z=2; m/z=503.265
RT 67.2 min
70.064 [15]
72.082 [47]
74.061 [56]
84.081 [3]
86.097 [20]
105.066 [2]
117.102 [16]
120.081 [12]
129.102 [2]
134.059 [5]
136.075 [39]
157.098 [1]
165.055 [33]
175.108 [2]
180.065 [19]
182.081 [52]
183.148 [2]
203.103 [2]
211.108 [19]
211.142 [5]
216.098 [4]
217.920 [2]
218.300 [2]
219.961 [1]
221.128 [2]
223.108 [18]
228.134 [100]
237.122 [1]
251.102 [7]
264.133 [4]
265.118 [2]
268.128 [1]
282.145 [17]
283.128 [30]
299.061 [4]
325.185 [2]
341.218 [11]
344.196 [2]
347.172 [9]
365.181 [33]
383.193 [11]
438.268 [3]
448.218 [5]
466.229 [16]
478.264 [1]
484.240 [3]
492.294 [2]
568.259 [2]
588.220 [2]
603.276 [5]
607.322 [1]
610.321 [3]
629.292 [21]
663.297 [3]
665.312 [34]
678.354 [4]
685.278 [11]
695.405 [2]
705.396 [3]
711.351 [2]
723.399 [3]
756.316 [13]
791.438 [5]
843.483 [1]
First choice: VQIPPSTTY
P(correct): 99%
Modified residues: none | Elemental formula: C46H72N10O15 | Monoisotopic mass: 1004.5179 Da | Bonds covered: 5 of 8 | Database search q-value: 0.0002 | From protein: Interleukin enhancer-binding factor 3 (ILF3, Q12906) | Position in protein: 357-365 | Measured neutral mass: 1004.515 Da | Order not shown by the fragments: V1-Q2, P5-T7
Annotation:
immonium P: 70.064
immonium V: 72.082
immonium T: 74.061
immonium L/I: 86.097
immonium Y: 136.075
internal TT-CO: 175.108
y1: 182.081
internal IP-CO: 183.148
internal TT: 203.103
b2-NH3: 211.108
internal IP: 211.142
b2: 228.134
internal PPS-H2O: 264.133
y2-H2O: 265.118
internal PPS: 282.145
y2: 283.128
b3: 341.218
internal PPST: 383.193
b4: 438.268
internal PPSTT: 484.240
y5: 568.259
y6: 665.312
a7: 695.405
b7-H2O: 705.396
b7: 723.399

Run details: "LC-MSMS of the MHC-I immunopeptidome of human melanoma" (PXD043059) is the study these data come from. Species: Homo sapiens. Sample conditions: extract: MHC class I immunoprecipitated peptides. No digest: the peptides were measured without adding a protease. MS/MS acquired on orbitrap.